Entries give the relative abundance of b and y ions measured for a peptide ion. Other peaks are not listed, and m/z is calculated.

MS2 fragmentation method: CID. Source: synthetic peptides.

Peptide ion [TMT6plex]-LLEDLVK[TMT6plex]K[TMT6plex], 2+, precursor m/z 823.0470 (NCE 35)
343.254 157 b1
376.276 425 y1
456.338 189 b2
473.347 370 y4^2
530.860 362 y5^2
585.381 322 b3
595.381 134 y6^2
635.413 110 b7^2
651.924 87 y7^2
700.408 787 b4
733.534 527 y2
813.492 999 b5
832.602 189 y3
912.560 173 b6
945.686 621 y4
1060.713 401 y5
1189.756 275 y6
1269.818 283 b7
1302.840 212 y7

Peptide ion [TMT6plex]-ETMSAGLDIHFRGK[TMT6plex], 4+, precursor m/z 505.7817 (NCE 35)
291.847 40 y5^3
295.203 10 y3^2
329.541 120 y6^3
359.213 20 b1
367.884 90 y7^3
368.737 120 y4^2
376.276 90 y1
405.578 150 y8^3
424.586 460 y9^3
433.297 40 y2
437.266 150 y5^2
448.265 300 y10^3
460.260 170 b2
493.809 250 y6^2
520.955 20 y12^3
529.943 40 b12^3
548.950 20 b13^3
551.322 929 y7^2
554.638 10 y13^3
589.398 30 y3
591.301 210 b3
607.864 320 y8^2
636.375 999 y9^2
642.826 60 b10^2
671.893 330 y10^2
678.333 180 b4
715.409 250 y11^2
716.361 70 b11^2
749.370 100 b5
806.392 180 b6
919.476 10 b7
1034.503 20 b8

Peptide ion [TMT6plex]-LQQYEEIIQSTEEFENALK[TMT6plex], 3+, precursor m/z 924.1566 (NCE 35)
343.254 38 b1
376.276 730 y1
471.313 58 b2
489.360 423 y2
560.397 173 y3
599.371 77 b3
604.822 38 y8^2
655.346 96 y9^2
674.440 365 y4
698.862 58 y10^2
762.435 96 b4
803.482 134 y5
819.433 115 y12^2
891.477 999 b5
940.496 38 y14^2
950.551 192 y6
1020.520 134 b6
1079.593 77 y7
1133.604 307 b7
1150.578 58 y17^2
1208.636 77 y8
1246.688 365 b8
1309.684 19 y9
1374.747 192 b9
1396.716 58 y10
1461.779 58 b10
1562.826 77 b11
1691.869 38 b12
1820.911 58 b13
1967.980 19 b14